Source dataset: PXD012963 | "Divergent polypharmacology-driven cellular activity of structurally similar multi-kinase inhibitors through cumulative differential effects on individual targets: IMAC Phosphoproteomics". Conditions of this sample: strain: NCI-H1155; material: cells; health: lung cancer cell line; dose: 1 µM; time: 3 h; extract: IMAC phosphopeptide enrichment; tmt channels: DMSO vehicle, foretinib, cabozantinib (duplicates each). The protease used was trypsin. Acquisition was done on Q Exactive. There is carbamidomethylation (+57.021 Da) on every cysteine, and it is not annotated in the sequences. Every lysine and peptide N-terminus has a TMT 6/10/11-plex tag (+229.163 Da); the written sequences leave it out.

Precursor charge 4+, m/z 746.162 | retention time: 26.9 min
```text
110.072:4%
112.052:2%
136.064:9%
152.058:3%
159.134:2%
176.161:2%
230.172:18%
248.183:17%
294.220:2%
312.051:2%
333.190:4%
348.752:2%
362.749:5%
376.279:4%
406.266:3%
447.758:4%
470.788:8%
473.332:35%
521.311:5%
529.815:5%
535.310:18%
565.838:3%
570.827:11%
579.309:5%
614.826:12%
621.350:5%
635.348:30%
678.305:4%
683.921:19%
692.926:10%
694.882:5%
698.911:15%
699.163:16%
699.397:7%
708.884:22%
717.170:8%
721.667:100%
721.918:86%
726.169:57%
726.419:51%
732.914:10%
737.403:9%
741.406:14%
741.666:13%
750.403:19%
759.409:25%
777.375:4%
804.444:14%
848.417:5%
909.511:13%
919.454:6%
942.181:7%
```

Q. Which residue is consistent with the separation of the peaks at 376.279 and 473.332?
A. Gap 97.053: proline (P), residue mass 97.053.

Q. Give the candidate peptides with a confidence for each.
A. KHSEEAEFTPPLKCS(+79.97)PK (confidence 0.95)

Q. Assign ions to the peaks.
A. 110.07 (H immonium) | 230.17 (tag ion) | 294.22 (b1++) | 362.75 (b2++) | 376.28 (y1+) | 406.27 (b3++) | 470.79 (b4++) | 473.33 (y2+) | 535.31 (b5++) | 570.83 (b6++) | 635.35 (b7++) | 683.92 (y8-H3PO4++) | 708.88 (b8++) | 721.67 (prec-H3PO4++++) | 721.92 (prec-H3PO4++++ iso1) | 732.91 (y8++) | 750.40 (b9-H2O++) | 759.41 (b9++)

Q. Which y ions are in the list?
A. y1, y2 and y8.